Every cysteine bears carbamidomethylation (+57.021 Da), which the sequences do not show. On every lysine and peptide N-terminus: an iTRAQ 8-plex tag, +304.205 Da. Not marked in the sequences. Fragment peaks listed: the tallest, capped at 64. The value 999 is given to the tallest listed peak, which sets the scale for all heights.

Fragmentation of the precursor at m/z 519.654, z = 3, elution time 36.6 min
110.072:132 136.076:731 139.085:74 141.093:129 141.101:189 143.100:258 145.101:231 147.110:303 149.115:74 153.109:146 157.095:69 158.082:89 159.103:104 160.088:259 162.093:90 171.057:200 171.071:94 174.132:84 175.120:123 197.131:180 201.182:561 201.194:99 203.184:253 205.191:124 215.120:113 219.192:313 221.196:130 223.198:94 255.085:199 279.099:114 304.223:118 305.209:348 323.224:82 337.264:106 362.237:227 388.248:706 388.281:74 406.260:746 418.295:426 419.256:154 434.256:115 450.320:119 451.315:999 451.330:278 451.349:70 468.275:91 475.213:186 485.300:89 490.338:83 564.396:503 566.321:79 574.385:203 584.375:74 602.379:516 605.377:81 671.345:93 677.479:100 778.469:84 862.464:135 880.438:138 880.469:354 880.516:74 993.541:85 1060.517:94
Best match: TPVYDLLK (secure, 99%)
PTMs: only the fixed ones
Backbone bonds with an ion: 5 of 7
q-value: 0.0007
Source protein: RISC-loading complex subunit TARBP2 (Tarbp2, P97473)
Location: 45-52
Residues whose order the peaks leave open: P2-V3, Y4-D5
Interpreted peaks:
* 136.076 = imm(Y)
* 305.209 = cleaved tag
* 388.248 = y4-NH3 2+
* 406.260 = b1
* 451.315 = y1
* 475.213 = internal-PVYD
* 485.300 = b2-H2O
* 564.396 = y2
* 574.385 = a3
* 584.375 = b3-H2O
* 602.379 = b3
* 677.479 = y3
* 862.464 = b5-H2O
* 880.469 = b5
* 993.541 = b6

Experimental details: Organism(s): Mus musculus. Proteins were subjected to digestion with trypsin. MS/MS acquired on TripleTOF 5600.